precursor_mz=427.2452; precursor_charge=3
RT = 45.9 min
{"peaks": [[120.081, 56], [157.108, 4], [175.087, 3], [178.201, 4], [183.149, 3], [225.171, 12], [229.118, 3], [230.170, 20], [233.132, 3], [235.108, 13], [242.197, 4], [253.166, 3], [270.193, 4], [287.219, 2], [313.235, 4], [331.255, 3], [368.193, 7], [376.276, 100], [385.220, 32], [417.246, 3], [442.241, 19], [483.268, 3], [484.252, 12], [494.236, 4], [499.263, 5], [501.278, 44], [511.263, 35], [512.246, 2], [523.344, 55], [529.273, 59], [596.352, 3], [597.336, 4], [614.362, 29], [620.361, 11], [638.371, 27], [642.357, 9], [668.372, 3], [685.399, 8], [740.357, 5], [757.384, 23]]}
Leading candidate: RIDGSLDFK[TMT6plex]
Confidence: confident, 99%
Modifications: a TMT 6/10/11-plex tag on K9
Monoisotopic mass: 1278.7135 Da
Intensity explained: 85%
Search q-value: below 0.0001
From protein: Fibrinogen gamma chain (Fgg, Q8VCM7)
Position in protein: 222-230
Residues whose order the peaks leave open: R1-I2
What each peak is: 376.276 is y1 | 529.273 is b5 | 120.081 is imm. F | 523.344 is y2 | 501.278 is a5 | 511.263 is b5-H2O | 385.220 is b3 | 614.362 is a6 | 638.371 is y3 | 757.384 is b7 | 230.170 is cleaved tag | 442.241 is b4 | 620.361 is y3-H2O | 642.357 is b6 | 368.193 is b3-NH3 | 740.357 is b7-NH3 | 270.193 is b2 | 242.197 is a2 | 229.118 is int. ID | 253.166 is b2-NH3 | 512.246 is b5-NH3

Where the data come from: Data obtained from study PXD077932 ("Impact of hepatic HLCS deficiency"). Derived from Mus musculus. Experimental condition: run type: fraction series; material: liver; genotype: Hlcs floxed; time: 24 h fasted; tmt mix: eGFP-injected control and iCre-injected Hlcs liver knockout; fraction: 17. Protein digestion was performed with trypsin. MS/MS on Orbitrap Fusion Lumos, fragmentation by HCD.